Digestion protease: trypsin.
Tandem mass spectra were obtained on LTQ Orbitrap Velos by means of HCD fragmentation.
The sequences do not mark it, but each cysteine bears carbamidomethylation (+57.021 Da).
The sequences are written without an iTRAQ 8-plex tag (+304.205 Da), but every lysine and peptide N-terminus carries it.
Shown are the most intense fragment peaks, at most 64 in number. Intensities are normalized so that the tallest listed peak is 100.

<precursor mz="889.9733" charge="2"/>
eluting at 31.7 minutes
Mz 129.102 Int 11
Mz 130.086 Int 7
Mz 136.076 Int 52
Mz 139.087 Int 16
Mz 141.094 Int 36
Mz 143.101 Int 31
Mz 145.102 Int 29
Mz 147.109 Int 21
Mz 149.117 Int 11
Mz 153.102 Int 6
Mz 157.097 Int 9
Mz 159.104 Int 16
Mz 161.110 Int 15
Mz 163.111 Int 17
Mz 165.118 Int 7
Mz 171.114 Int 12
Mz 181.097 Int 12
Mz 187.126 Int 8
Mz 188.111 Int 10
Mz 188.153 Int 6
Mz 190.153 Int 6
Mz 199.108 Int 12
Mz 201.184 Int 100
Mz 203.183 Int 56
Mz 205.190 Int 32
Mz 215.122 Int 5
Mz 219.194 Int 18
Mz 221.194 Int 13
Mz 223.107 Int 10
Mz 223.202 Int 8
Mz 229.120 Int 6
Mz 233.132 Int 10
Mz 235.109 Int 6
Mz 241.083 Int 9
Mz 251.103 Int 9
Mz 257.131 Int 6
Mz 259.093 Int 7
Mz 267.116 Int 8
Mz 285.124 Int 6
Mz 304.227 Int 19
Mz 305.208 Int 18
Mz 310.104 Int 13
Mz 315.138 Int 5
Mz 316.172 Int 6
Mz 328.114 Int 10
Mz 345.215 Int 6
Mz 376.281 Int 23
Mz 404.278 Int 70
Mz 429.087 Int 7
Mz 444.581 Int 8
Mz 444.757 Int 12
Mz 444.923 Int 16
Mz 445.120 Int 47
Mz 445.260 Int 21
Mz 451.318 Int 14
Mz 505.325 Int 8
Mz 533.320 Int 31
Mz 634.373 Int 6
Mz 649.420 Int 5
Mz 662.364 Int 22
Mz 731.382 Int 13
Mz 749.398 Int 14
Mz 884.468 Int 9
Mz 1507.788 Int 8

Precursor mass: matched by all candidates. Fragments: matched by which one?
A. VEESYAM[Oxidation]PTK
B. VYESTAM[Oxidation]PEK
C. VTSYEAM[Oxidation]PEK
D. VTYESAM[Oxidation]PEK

A
b and y ions with a match: 6 for A, 3 for B, 4 for C and 4 for D.

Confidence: very strong
Peak annotations: 136.076 is imm(Y), 305.208 is cleaved tag, 376.281 is a1, 404.278 is b1, 451.318 is y1, 505.325 is a2, 533.320 is b2, 634.373 is a3, 649.420 is y3, 662.364 is b3, 731.382 is b4-H2O, 749.398 is b4